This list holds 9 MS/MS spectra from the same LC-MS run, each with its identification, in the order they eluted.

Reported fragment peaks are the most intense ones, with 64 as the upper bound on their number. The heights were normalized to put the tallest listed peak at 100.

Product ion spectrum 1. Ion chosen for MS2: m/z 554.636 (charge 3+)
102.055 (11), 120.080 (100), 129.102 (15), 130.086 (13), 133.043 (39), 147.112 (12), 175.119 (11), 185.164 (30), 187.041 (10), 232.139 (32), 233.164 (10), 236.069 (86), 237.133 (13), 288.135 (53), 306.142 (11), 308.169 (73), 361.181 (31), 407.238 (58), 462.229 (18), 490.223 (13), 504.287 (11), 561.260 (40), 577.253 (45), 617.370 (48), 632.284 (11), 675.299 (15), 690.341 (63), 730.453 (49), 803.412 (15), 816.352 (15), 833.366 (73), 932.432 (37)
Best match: VHAVPLIVGTNAEEGR (99%)
Modifications: none
Precursor neutral mass: 1660.886 Da
Matched peaks: [(175.119, "y1"), (232.139, "y2"), (361.181, "y3"), (490.223, "y4"), (561.260, "y5"), (675.299, "y6"), (833.366, "y8"), (932.432, "y9"), (237.133, "b2"), (308.169, "b3"), (407.238, "b4"), (504.287, "b5"), (617.370, "b6"), (730.453, "b7"), (816.352, "y8-NH3"), (102.055, "Imm-E")]

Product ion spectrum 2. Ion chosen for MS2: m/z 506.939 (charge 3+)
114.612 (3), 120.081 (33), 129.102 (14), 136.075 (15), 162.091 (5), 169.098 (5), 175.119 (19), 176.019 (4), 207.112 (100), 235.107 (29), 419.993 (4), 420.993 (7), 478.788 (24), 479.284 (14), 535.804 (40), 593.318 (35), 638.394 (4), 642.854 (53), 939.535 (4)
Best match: SFVDNPASIAVSRR (90%)
Modifications: none
Precursor neutral mass: 1517.795 Da
Matched peaks: [(175.119, "y1"), (478.788, "y9++"), (535.804, "y10++"), (593.318, "y11++"), (642.854, "y12++"), (235.107, "b2"), (939.535, "y9-NH3"), (207.112, "a2"), (169.098, "internal-PA"), (120.081, "Imm-F")]

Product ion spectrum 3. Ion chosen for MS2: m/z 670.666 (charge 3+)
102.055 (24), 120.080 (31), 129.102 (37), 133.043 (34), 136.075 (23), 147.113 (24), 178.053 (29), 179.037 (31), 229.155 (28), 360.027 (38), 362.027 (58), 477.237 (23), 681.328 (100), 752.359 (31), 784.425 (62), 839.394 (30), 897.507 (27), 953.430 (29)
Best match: LRSDAIAGLC(cam)NSAGFGTSGR (90%)
Modifications: carbamidomethylation on C10
Precursor neutral mass: 2008.976 Da
Matched peaks: [(477.237, "y5"), (681.328, "y7"), (752.359, "y8"), (839.394, "y9"), (953.430, "y10"), (784.425, "b8"), (897.507, "b9"), (120.080, "Imm-F"), (133.043, "Imm-C(cam)")]

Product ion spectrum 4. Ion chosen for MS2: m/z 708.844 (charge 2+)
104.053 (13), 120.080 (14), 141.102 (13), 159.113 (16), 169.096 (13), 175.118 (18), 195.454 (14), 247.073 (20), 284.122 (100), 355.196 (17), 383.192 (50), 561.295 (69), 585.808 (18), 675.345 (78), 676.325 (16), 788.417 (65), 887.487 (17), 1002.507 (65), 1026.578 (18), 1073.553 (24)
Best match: MDPADVINPTSTR (99%)
Modifications: none
Precursor neutral mass: 1415.673 Da
Matched peaks: [(175.118, "y1"), (561.295, "y5"), (675.345, "y6"), (788.417, "y7"), (887.487, "y8"), (1002.507, "y9"), (1073.553, "y10"), (585.808, "y11++"), (247.073, "b2"), (141.102, "internal-PA-CO"), (169.096, "internal-PA"), (284.122, "internal-DPA"), (383.192, "internal-PADV"), (104.053, "Imm-M")]

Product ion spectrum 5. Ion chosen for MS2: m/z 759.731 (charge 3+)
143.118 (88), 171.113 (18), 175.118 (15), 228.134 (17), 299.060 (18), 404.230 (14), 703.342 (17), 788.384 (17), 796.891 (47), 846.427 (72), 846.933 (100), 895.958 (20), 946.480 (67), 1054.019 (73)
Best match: AVGGTTVVNSGTC(cam)FRPSLAVQR (90%)
Modifications: carbamidomethylation on C13
Precursor neutral mass: 2276.171 Da
Matched peaks: [(175.118, "y1"), (796.891, "y14++"), (895.958, "y16++"), (946.480, "y17++"), (1054.019, "y20++"), (171.113, "b2"), (228.134, "b3"), (846.427, "b17++"), (788.384, "y14-NH3++"), (143.118, "a2"), (846.933, "b17++ isotope")]

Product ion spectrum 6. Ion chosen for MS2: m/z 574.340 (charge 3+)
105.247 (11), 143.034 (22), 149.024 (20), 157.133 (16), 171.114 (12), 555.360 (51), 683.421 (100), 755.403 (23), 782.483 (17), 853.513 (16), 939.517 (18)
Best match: VRVGDEVLAVGAPLGLR (90%)
Modifications: none
Precursor neutral mass: 1719.998 Da
Matched peaks: [(555.360, "y5"), (683.421, "y7"), (782.483, "y8"), (853.513, "y9"), (755.403, "b7"), (939.517, "b9"), (171.114, "internal-AV")]

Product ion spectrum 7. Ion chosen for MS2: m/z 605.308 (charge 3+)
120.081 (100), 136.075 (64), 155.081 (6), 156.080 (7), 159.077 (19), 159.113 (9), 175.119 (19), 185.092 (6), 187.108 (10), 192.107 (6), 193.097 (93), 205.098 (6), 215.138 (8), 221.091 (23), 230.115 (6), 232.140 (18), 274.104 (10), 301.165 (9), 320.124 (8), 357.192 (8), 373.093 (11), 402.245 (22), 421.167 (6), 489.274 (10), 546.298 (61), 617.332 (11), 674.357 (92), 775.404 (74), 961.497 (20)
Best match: GYFGDTLVSVTGAGSGIGR (99%)
Modifications: none
Precursor neutral mass: 1812.902 Da
Matched peaks: [(175.119, "y1"), (232.140, "y2"), (402.245, "y4"), (489.274, "y5"), (546.298, "y6"), (617.332, "y7"), (674.357, "y8"), (775.404, "y9"), (961.497, "y11"), (221.091, "b2"), (193.097, "a2"), (159.077, "internal-TG"), (159.113, "internal-VS-CO"), (187.108, "internal-VS"), (205.098, "internal-FG"), (215.138, "internal-TL"), (230.115, "internal-TGA"), (274.104, "internal-GDT"), (320.124, "internal-FGD"), (421.167, "internal-FGDT"), (120.081, "Imm-F"), (136.075, "Imm-Y")]

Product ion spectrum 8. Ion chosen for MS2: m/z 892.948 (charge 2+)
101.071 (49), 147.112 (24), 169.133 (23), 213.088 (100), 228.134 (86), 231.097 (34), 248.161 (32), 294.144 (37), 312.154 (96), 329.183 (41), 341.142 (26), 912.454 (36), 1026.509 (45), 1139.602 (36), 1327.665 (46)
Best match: ETVQSTLNEFTSSLTK (90%)
Modifications: none
Precursor neutral mass: 1783.881 Da
Matched peaks: [(147.112, "y1"), (248.161, "y2"), (912.454, "y8"), (1026.509, "y9"), (1139.602, "y10"), (1327.665, "y12"), (231.097, "b2"), (213.088, "b2-H2O"), (312.154, "b3-H2O"), (228.134, "internal-VQ"), (329.183, "internal-TVQ"), (101.071, "Imm-Q")]

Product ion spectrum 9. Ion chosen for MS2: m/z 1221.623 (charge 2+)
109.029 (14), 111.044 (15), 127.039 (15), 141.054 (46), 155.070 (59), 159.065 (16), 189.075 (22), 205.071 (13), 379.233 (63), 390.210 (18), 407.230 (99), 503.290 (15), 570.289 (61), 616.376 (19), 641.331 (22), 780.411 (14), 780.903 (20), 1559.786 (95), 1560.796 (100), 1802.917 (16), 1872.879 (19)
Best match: (pyro)-QPVVYAELPFTQHAFDLLGSAR (90%)
Modifications: cyclisation to pyroglutamate on the N-terminus
Precursor neutral mass: 2441.231 Da
Matched peaks: [(390.210, "y4"), (503.290, "y5"), (616.376, "y6"), (1559.786, "y14"), (780.411, "y14++"), (407.230, "b4"), (570.289, "b5"), (641.331, "b6"), (379.233, "a4"), (1560.796, "y14 isotope")]

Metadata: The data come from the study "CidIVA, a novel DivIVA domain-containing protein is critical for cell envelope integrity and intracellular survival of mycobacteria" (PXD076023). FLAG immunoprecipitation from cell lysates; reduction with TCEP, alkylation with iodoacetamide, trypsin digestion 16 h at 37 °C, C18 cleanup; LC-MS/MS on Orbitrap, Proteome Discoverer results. Recorded for this sample: organism: Mycobacterium smegmatis; material: cell lysate immunoprecipitate; treatment: anti-FLAG pull-down; time: 12 h growth. Digestion was done with trypsin. How were the spectra acquired? On orbitrap, using HCD.